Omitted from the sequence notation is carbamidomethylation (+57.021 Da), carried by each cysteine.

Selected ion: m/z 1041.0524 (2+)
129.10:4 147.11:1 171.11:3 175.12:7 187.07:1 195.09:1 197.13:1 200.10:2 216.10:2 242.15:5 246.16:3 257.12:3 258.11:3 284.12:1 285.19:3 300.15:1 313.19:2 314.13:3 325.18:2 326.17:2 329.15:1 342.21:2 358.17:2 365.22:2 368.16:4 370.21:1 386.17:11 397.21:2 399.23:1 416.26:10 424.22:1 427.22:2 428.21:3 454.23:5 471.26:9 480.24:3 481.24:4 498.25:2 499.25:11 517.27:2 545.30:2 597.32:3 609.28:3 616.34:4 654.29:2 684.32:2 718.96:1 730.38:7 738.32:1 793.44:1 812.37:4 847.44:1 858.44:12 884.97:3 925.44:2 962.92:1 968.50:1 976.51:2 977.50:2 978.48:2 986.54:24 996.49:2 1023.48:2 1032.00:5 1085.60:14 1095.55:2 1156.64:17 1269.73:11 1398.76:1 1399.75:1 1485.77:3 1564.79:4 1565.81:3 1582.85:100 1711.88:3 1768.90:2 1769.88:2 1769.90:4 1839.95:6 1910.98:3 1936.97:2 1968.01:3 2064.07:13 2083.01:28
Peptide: IGAAGEPSELAVKQNAEGLAR
Certainty: 99%
Other candidates: none in contention
Formula: C88H149N27O31
Error: -0.5 ppm
Matched intensity: 71%
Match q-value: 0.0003
Source protein: Fructose-bisphosphate aldolase (LOC100832935, I1GXE4)
Location: 149-169
Organism: Brachypodium distachyon
Neutral mass: 2080.090 Da
Residues the ladder does not order: G18-L19
Assigned peaks: y1 = 175.12 | y2 = 246.16 | y4 = 416.26 | y5 = 545.30 | y6 = 616.34 | y7 = 730.38 | y8 = 858.44 | y9 = 986.54 | y10 = 1085.60 | y11 = 1156.64 | y12 = 1269.73 | y13 = 1398.76 | y14 = 1485.77 | y15 = 1582.85 | y16 = 1711.88 | y17 = 1768.90 | y17^2 = 884.97 | y18 = 1839.95 | y19 = 1910.98 | y20 = 1968.01 | b2 = 171.11 | b3 = 242.15 | b4 = 313.19 | b5 = 370.21 | b6 = 499.25 | b9 = 812.37 | b11 = 996.49 | b12 = 1095.55 | y3-17 = 342.21 | y15-17 = 1565.81 | y16-18^2 = 847.44 | b6-18 = 481.24 | b11-18 = 978.48 | a4 = 285.19 | a6 = 471.26 | a11 = 968.50 | GE internal = 187.07 | GAA internal = 200.10 | GAAG internal = 257.12 | AGE internal = 258.11 | GEP internal = 284.12 | EGL internal = 300.15 | EPS internal = 314.13 | AAGE internal = 329.15 | PSEL internal = 427.22 | PSELA internal = 498.25 | PSELAV internal = 597.32

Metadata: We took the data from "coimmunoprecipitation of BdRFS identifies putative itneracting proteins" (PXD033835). The sample comes from Brachypodium distachyon. Experimental condition: material: leaf; health: healthy; extract: co-immunoprecipitation eluate, in-gel trypsin digest. The protease here was trypsin. Measured on Q Exactive HF. Multiply charged fragments may be listed at their singly charged m/z, since the data were charge-deconvoluted.